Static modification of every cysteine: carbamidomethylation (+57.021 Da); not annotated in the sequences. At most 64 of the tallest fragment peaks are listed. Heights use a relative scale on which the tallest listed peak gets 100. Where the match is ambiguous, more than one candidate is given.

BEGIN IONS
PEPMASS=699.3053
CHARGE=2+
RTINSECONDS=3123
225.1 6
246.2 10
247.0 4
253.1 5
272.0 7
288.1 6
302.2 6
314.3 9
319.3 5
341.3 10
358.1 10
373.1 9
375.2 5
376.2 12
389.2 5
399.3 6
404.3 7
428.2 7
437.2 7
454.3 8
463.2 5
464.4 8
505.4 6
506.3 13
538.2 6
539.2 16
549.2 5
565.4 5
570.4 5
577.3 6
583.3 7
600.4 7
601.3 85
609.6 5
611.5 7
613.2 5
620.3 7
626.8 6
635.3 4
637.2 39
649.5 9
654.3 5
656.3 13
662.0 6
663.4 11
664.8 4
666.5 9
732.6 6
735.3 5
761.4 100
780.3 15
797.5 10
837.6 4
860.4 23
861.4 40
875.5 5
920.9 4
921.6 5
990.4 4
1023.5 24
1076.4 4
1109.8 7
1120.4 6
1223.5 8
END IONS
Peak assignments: 376.2 y3 +SNR, 601.3 y5 +PQ, 761.4 y6 +C, 860.4 y7 +V, 1023.5 y8 +Y, 246.2 b2 +MN, 375.2 b3 +E, 538.2 b4 +Y, 637.2 b5 +V, 1223.5 b10, 583.3 y5-H2O, 358.1 b3-NH3, 620.3 b5-NH3, 780.3 b6-NH3
Proposed peptide: MNEYVCPQSNR
Confidence in the match: 0.99
Molecular formula: C56H88N18O20S2 | Calculated monoisotopic mass: 1396.5864 Da | Matched intensity: 49% | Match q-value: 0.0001 | Observed mass: 1396.596 Da

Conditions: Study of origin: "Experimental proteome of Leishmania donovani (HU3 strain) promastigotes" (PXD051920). Material from Leishmania donovani was analysed. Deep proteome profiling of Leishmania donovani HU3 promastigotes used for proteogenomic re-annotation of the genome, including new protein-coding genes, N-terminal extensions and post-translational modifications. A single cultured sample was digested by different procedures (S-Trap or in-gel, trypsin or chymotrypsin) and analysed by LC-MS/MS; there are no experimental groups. Recorded for this sample: strain: HU3; material: promastigote cells; time: mid-logarithmic growth phase; medium: RPMI with 10% fetal bovine serum and hemin. Proteolysis: trypsin. Note that the instrument was LTQ Orbitrap Velos. Fragments were measured at unit resolution, so match them within 0.5 m/z.